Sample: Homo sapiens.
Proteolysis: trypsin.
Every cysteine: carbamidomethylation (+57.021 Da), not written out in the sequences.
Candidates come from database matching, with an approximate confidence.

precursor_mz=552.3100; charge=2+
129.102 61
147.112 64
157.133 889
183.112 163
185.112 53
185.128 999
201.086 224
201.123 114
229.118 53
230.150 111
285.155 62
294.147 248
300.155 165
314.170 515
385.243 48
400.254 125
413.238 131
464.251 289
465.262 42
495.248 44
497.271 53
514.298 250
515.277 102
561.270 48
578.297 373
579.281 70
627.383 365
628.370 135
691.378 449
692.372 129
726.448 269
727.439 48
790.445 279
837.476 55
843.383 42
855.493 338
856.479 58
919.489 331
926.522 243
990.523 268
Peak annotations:
129.102: y1-H2O
147.112: y1
157.133: a2
185.128: b2
201.086: int. AE
201.123: int. EV-CO
229.118: int. EV
230.150: y2-CH4SO
285.155: int. LNG
294.147: y2
300.155: int. AEV
314.170: b3
385.243: a4
400.254: y4-CH4SO
413.238: b4
464.251: y4
514.298: y5-CH4SO
561.270: y5-NH3
578.297: y5
627.383: y6-CH4SO
691.378: y6
726.448: y7-CH4SO
790.445: y7
855.493: y8-CH4SO
919.489: y8
926.522: y9-CH4SO
990.523: y9
Top hit: IAEVLNGLM(+15.99)K, 0.99
Calculated monoisotopic mass: 1102.6056 Da; Precursor mass error: -0.2 ppm; Intensity explained: 88%; Protein match: Kinesin heavy chain isoform 5A (KIF5A, Q12840); Neutral mass: 1102.605 Da